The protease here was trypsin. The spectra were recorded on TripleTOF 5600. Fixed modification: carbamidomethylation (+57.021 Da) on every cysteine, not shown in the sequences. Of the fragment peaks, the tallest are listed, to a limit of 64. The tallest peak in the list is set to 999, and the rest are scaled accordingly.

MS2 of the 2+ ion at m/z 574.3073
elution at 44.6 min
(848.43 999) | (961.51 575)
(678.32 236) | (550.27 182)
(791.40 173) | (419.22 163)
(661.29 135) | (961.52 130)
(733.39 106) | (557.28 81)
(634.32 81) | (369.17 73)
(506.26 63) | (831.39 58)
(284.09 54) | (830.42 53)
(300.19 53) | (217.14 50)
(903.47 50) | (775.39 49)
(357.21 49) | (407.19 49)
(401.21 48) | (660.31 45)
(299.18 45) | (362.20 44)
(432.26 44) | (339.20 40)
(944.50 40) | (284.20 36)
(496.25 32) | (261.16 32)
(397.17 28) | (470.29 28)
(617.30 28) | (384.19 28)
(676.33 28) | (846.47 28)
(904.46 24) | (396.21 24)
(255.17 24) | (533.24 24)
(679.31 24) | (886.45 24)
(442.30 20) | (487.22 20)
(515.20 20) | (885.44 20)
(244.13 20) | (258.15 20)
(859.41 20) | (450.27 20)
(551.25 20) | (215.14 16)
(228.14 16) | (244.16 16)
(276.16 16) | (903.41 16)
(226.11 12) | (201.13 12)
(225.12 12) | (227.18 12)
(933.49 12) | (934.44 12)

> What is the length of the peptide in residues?
Residue count: 11.

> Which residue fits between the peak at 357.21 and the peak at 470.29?
Here the gap is 113.08, a match for leucine or isoleucine (L/I) with its residue mass of 113.08.

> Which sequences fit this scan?
1. SVIGLQMGTNK, 0.99

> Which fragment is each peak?
mz,ion
848.43,y8
678.32,y6
550.27,y5
791.40,y7
419.22,y4
661.29,y6-NH3
961.52,y9
831.39,y8-NH3
830.42,y8-H2O
300.19,b3
357.21,b4
401.21,y4-H2O
660.31,y6-H2O
362.20,y3
339.20,b4-H2O
944.50,y9-NH3
261.16,y2
470.29,b5
396.21,y7(2+)
533.24,y5-NH3
244.13,y2-NH3

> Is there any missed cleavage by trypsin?
No missed cleavages.

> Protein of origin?
Transgelin (A0A8C7WJY3), residues 210 to 220 (not unique: other genes encoding it, 4).

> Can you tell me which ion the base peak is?
The peak at m/z 848.43 is y8: the last 8 residues (GLQMGTNK), charge 1+.